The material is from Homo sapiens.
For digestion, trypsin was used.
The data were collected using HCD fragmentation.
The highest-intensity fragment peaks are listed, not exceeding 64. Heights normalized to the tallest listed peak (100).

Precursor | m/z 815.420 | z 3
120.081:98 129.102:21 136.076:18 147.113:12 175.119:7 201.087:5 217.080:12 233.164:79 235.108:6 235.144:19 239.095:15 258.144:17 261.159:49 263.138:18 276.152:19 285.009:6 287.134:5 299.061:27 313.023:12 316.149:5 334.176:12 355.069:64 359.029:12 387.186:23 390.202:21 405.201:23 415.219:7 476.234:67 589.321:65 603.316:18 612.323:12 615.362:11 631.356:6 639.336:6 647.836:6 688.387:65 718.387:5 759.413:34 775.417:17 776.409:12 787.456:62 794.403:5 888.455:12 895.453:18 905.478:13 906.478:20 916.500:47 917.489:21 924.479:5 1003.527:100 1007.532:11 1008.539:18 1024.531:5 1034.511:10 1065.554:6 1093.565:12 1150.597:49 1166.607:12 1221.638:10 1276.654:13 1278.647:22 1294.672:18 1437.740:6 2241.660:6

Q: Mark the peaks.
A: {"y1": 147.11, "y2": 276.15, "y3": 405.20, "y4": 476.23, "y5": 589.32, "y6": 688.39, "y7": 787.46, "y8": 916.50, "y9": 1003.53, "y10": 1150.60, "y11": 1221.64, "y12": 1278.65, "y15++": 775.42, "b2": 261.16, "b3": 390.20, "b6": 794.40, "b7": 895.45, "b8": 1008.54, "b9": 1065.55, "b10": 1166.61, "b11++": 612.32, "b12": 1294.67, "b12++": 647.84, "y1-H2O": 129.10, "y2-H2O": 258.14, "y3-H2O": 387.19, "b6-H2O": 776.41, "b11-H2O++": 603.32, "b12-H2O": 1276.65, "a2": 233.16, "internal AE": 201.09, "internal SE": 217.08, "internal FS": 235.11, "internal GTGA": 287.13, "internal SEV": 316.15, "internal SEVV": 415.22, "F immonium": 120.08}

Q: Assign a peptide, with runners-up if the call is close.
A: IFEFKETLGTGAFSEVVLAEEK - very strong

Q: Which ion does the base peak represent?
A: Ion y9 is the peak at m/z 1003.527: the last 9 residues (SEVVLAEEK), charge 1+.